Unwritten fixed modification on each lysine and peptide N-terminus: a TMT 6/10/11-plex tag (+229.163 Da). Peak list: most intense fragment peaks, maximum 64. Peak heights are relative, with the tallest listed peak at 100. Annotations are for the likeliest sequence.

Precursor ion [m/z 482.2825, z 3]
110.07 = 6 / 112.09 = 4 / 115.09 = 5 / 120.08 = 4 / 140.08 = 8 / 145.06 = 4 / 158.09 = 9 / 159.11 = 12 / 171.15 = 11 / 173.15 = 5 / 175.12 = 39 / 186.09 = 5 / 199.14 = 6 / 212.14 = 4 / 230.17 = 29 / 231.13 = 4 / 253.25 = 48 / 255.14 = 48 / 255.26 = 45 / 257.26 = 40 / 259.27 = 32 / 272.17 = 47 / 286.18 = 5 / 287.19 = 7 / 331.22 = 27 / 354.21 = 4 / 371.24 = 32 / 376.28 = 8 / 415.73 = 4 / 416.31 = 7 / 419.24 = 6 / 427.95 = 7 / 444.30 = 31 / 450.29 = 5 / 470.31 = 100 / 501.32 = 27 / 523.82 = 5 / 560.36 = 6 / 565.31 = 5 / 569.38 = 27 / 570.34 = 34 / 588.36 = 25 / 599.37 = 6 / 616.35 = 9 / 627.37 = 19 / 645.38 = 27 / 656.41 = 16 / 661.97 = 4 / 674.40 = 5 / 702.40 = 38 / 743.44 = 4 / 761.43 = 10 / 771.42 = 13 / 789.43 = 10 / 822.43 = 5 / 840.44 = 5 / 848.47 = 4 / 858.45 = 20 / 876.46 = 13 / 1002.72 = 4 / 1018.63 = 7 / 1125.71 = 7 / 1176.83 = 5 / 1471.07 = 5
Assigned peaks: R-NH3 immonium (112.09), int GS (145.06), y1-NH3 (158.09), int VV-CO (171.15), y1 (175.12), int VV (199.14), whole tag (230.17), y2-NH3 (255.14), y2 (272.17), int SVV (286.18), b1 (331.22), y3-NH3 (354.21), y3 (371.24), a2 (416.31), b2 (444.30), y4 (470.31), b3 (501.32), a4 (560.36), y5 (569.38), b4-H2O (570.34), b4 (588.36), b5-H2O (627.37), b5 (645.38), y6 (656.41), a6 (674.40), b6 (702.40), y7 (743.44), a7 (761.43), b7-H2O (771.42), b7 (789.43), a8 (848.47), b8-H2O (858.45), b8 (876.46)
Likeliest peptide: TLGSGGSSVVVPR (secure, 99%)
Theoretical neutral mass: 1443.8248 Da
Precursor error: +0.6 ppm
Cleavages seen: 12 of 12
Source protein: Ubiquitin-conjugating enzyme E2 variant 1D (KIW84_062282, A0A9D4W764)
Position in protein: 2-14
Taxon: Pisum sativum

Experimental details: organism=Lathyrus oleraceus subsp. oleraceus. Sample conditions: material: seed protein isolate. The sample was digested using trypsin. Recorded on Q Exactive.